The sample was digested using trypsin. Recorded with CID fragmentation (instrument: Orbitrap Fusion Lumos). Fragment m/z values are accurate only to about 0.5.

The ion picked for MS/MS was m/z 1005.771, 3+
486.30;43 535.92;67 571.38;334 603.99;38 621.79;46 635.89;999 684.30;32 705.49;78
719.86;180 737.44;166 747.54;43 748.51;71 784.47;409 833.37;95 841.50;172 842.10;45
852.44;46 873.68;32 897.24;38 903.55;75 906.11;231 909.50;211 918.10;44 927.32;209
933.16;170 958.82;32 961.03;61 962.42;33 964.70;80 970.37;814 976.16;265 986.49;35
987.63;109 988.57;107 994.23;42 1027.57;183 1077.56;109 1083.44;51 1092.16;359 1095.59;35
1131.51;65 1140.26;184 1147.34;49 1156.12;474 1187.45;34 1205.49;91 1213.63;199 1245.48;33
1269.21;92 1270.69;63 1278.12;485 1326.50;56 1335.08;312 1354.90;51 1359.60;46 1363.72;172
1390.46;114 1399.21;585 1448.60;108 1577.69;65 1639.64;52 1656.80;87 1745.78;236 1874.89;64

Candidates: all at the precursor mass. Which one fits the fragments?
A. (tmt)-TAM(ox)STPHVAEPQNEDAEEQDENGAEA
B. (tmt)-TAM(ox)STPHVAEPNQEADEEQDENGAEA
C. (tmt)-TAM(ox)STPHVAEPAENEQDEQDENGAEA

Answer C: (tmt)-TAM(ox)STPHVAEPAENEQDEQDENGAEA. Matched b and y ion counts: 23 for A, 21 for B and 30 for C.

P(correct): 99%
Fragment ions:
| m/z | ion |
|---|---|
| 486.30 | b7(2+) |
| 535.92 | b8(2+) |
| 571.38 | b9(2+) |
| 635.89 | b10(2+) |
| 705.49 | y7 |
| 719.86 | b12(2+) |
| 737.44 | b5 |
| 784.47 | b13(2+) |
| 833.37 | y8 |
| 841.50 | b14(2+) |
| 906.11 | b15(2+) |
| 961.03 | b16-H2O(2+) |
| 962.42 | y9 |
| 970.37 | b16(2+) |
| 1027.57 | b17(2+) |
| 1077.56 | y10 |
| 1140.26 | y21(2+) |
| 1156.12 | b19(2+) |
| 1187.45 | y11-H2O |
| 1205.49 | y11 |
| 1213.63 | b20(2+) |
| 1269.21 | b21-H2O(2+) |
| 1270.69 | b10 |
| 1278.12 | b21(2+) |
| 1335.08 | b22(2+) |
| 1363.72 | b23(2+) |
| 1390.46 | b24-H2O(2+) |
| 1399.21 | b24(2+) |
| 1448.60 | y13 |
| 1577.69 | y14 |
| 1745.78 | y16 |
| 1874.89 | y17 |